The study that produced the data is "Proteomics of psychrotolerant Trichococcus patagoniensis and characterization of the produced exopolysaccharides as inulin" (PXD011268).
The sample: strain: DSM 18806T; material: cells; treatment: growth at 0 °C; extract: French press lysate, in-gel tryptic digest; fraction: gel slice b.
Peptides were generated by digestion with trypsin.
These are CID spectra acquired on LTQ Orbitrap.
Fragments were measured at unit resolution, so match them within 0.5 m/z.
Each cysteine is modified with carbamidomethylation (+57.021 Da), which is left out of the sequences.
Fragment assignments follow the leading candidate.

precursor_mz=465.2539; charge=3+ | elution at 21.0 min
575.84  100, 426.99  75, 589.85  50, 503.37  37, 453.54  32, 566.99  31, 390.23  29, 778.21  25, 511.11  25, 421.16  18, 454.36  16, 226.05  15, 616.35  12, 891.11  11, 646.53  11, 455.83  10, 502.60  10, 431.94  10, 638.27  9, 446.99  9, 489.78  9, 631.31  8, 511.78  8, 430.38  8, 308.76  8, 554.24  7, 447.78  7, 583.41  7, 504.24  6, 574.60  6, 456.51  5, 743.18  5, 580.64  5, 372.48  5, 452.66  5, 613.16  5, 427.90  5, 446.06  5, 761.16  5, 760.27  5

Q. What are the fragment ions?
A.
226.05,b(2)-H2O
308.76,y(5)++
390.23,y(3)
426.99,y(11)+++
503.37,y(4)
504.24,y(4) 13C
511.11,y(9)++
566.99,y(10)-H2O++
575.84,y(10)++
613.16,b(6)-H2O
616.35,y(5)
631.31,b(6)
760.27,b(7)-H2O
778.21,b(7)

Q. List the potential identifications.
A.
  DKENGSFLLSKR [99%]

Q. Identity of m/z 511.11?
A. m/z 511.11 corresponds to y(9)++, i.e. the last 9 residues (NGSFLLSKR), charge 2+.

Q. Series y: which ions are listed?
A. y3, y4, y5, y9, y10 and y11.

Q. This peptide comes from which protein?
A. SSU ribosomal protein S1P (C8U37_10772, A0A2T5ILJ9), residues 96 to 107.

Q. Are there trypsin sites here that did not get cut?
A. No cut occurred after K2 and K11, so the count is 2.